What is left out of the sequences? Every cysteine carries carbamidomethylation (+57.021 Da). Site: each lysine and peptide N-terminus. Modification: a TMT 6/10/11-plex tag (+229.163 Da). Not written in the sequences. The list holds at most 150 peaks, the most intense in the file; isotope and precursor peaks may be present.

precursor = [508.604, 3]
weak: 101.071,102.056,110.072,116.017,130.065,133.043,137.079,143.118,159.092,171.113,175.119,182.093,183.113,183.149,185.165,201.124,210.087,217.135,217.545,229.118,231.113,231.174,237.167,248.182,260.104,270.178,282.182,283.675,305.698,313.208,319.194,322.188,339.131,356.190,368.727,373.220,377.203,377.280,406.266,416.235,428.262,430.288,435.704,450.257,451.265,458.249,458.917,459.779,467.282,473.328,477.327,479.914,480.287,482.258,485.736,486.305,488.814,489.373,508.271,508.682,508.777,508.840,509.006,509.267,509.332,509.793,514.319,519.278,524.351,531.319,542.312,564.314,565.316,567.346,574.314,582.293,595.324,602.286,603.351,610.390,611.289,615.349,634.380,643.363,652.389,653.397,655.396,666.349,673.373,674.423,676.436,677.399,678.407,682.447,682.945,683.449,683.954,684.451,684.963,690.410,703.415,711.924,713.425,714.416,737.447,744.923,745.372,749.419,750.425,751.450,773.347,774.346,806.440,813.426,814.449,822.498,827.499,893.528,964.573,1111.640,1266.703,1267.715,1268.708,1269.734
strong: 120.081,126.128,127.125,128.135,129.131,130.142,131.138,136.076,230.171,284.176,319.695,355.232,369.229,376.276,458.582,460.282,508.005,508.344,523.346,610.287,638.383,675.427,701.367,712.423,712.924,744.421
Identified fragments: y(1) +K = 376.276 | y(2) +F = 523.346 | y(3) +E = 652.389 | y(4) +V = 751.450 | b(2) +GY = 450.257 | b(3) +C = 610.287 | b(4) +Y = 773.347 | y(3)-H2O = 634.380 | a(3) = 582.293 | Imm-E = 102.056 | Imm-F = 120.081 | Imm-C(cam) = 133.043 | Imm-Y = 136.076 | tag ion = 230.171 | reporter = 126.128 | reporter = 127.125 | reporter = 128.135 | reporter = 129.131 | reporter = 130.142 | reporter = 131.138 | Imm-Y isotope = 137.079 | tag ion isotope = 231.174 | y(1) isotope = 377.280 | y(2) isotope = 524.351 | b(3) isotope = 611.289 | y(3) isotope = 653.397 | b(4) isotope = 774.346
Candidate peptides:
#1 GYCYVEFK [99%]
Share of listed intensity explained: 26%; Cleavages seen: 6 of 7; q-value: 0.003; Protein match: Spliceosome associated factor 3, U4/U6 recycling protein (Sart3, D3ZAS8); Location: 763-770; Organism: Rattus norvegicus; Residues the ladder does not order: G1-Y2

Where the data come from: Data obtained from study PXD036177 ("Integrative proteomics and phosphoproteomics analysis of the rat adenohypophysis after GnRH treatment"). The sample was sourced from Rattus norvegicus. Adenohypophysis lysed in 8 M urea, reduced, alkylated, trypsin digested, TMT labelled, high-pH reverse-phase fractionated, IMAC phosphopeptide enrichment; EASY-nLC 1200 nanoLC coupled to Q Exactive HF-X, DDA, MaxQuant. Recorded for this sample: material: adenohypophysis; multiplexed conditions: negative control and GnRH (gonadorelin) treated. The protease here was trypsin. The fragmentation method was HCD.